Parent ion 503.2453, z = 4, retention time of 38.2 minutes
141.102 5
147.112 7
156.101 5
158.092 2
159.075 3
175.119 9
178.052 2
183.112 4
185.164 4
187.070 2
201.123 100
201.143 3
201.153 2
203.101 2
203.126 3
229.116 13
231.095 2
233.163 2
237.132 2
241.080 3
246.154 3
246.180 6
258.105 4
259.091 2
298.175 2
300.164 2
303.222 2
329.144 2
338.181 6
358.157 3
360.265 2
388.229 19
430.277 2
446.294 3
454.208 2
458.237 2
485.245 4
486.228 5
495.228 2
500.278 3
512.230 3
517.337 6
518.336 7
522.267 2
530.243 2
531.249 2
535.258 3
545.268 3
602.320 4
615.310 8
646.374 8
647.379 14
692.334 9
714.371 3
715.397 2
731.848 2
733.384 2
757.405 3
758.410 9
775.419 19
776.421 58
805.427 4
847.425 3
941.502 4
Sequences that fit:
1) [+57.0215]-VLTEDEMGHPEIGDAIAR - very low
Interpreted peaks: y1 = 175.12, b5 = 615.31, y9 = 941.50, y6 = 602.32, b4 = 500.28, y2 = 246.15, y7 = 715.40, y1-NH3 = 158.09, y4 = 430.28

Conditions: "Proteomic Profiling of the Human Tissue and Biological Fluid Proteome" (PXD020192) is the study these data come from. The sample is from Homo sapiens. Sample conditions: material: frontal cortex; clinical group: normal. Digested with trypsin. MS2 spectra: HCD, acquired on Q Exactive HF.